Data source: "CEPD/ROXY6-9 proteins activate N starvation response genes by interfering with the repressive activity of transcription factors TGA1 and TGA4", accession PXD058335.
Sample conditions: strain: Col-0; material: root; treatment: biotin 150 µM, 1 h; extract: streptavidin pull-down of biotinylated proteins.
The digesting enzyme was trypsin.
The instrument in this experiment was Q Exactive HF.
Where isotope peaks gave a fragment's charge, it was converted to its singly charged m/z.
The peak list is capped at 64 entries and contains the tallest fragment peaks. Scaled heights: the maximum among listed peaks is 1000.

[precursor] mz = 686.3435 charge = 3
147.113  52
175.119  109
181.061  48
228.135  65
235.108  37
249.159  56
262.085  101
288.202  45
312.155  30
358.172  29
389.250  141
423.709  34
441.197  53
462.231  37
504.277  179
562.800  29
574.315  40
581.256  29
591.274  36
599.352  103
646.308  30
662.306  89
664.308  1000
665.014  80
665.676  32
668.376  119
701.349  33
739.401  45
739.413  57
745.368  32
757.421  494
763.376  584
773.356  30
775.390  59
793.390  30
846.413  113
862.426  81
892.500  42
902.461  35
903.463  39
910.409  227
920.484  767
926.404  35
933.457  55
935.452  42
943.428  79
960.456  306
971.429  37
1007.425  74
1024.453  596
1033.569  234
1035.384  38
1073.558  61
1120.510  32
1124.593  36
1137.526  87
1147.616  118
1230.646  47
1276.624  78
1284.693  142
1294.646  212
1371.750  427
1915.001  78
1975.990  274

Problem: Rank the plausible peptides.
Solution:
1. KIGSNVSAYINM(+15.99)VC(+57.02)DTLR, probability 99%

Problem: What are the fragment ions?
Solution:
m/z 175.119: y(1)
m/z 228.135: internal IN
m/z 235.108: internal AY
m/z 262.085: internal NM(+15.99)
m/z 288.202: y(2)
m/z 358.172: internal GSNV
m/z 389.250: y(3)
m/z 504.277: y(4)
m/z 574.315: b(11)^2
m/z 599.352: b(6)
m/z 664.308: y(5)
m/z 665.014: prec-64^3
m/z 668.376: b(7)-18
m/z 739.413: b(8)-18
m/z 745.368: y(6)-18
m/z 757.421: b(8)
m/z 763.376: y(6)
m/z 846.413: y(7)-64
m/z 903.463: b(9)-17
m/z 910.409: y(7)
m/z 920.484: b(9)
m/z 960.456: y(8)-64
m/z 1007.425: y(8)-17
m/z 1024.453: y(8)
m/z 1033.569: b(10)
m/z 1120.510: y(9)-17
m/z 1147.616: b(11)
m/z 1230.646: b(12)-64
m/z 1276.624: b(12)-18
m/z 1294.646: b(12)

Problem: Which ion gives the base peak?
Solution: The identity of the m/z 664.308 peak is y(5): the last 5 residues (CDTLR), charge 1+.

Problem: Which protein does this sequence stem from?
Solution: Phragmoplastin DRP1C (DRP1C, Q8LF21), residues 525 to 542.

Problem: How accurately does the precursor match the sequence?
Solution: The deviation from the calculated m/z of 686.3433 is +0.3 ppm.

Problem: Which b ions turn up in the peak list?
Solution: b6, b8, b9, b10, b11 and b12.